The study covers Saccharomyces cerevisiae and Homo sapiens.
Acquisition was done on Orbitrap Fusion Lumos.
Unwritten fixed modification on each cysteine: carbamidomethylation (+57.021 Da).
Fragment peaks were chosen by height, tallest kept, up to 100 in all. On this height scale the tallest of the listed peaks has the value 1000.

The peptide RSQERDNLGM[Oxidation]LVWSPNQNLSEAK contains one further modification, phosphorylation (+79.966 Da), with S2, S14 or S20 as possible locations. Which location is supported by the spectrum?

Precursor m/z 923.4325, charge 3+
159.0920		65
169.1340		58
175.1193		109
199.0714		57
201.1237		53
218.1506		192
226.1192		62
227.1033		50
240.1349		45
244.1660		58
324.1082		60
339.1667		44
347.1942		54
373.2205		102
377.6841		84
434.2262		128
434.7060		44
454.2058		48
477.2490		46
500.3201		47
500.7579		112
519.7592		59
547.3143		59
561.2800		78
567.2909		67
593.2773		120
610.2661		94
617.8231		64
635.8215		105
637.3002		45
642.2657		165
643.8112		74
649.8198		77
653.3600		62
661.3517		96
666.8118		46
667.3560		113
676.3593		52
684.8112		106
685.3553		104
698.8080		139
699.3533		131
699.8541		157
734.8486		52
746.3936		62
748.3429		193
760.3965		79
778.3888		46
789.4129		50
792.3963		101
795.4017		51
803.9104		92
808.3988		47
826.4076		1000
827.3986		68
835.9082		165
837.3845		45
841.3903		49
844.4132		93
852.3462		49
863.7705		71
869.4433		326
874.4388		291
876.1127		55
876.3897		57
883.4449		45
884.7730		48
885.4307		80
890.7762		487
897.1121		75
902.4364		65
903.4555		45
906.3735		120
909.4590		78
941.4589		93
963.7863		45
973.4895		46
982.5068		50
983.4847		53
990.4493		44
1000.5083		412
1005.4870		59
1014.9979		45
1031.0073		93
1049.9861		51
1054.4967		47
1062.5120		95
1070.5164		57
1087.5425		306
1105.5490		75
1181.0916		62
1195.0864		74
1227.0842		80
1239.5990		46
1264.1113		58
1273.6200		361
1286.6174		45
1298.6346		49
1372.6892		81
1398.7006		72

S2 accounts for b12^2 at 748.3429, y10 at 1087.5425 and y11 at 1273.6200, which S14 cannot do. Supporting ion data: y9 at 1000.5083, y10 at 1087.5425 and y11 at 1273.6200. Fit: S2, not S20. RS[Phospho]QERDNLGM[Oxidation]LVWSPNQNLSEAK, modified at S2.

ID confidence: confident
Assignments: 890.7762 -> precursor-H3PO4^3; 1000.5083 -> y9; 1273.6200 -> y11; 1087.5425 -> y10; 748.3429 -> b12^2; 218.1506 -> y2; 835.9082 -> b14-H3PO4^2; 642.2657 -> b10^2; 699.8541 -> b12-H3PO4^2 13C; 698.8080 -> b11^2; 699.3533 -> b12-H3PO4^2; 434.2262 -> y4; 593.2773 -> b10-H3PO4^2; 500.7579 -> y9^2; 792.3963 -> b13-H3PO4^2; 661.3517 -> y6; 1062.5120 -> b18-H3PO4^2; 941.4589 -> b16-H3PO4^2; 377.6841 -> b6-H3PO4^2; 1372.6892 -> y12; 1227.0842 -> b21-H3PO4^2; 649.8198 -> b11-H3PO4^2; 567.2909 -> internal PNQNL; 159.0920 -> imm(W); 324.1082 -> b2; 1005.4870 -> b17-H3PO4^2; 547.3143 -> y5; 519.7592 -> b9-H3PO4^2; 1070.5164 -> y10-NH3; 876.3897 -> b14-NH3^2; 347.1942 -> y3; 983.4847 -> y9-NH3; 201.1237 -> y2-NH3; 789.4129 -> y7; 982.5068 -> y9-H2O; 852.3462 -> b6; 841.3903 -> b13^2; 1298.6346 -> b11-H3PO4; 454.2058 -> internal PNQN; 808.3988 -> y14-NH3^2; 903.4555 -> y8; 434.7060 -> b7-H3PO4^2; 990.4493 -> b16^2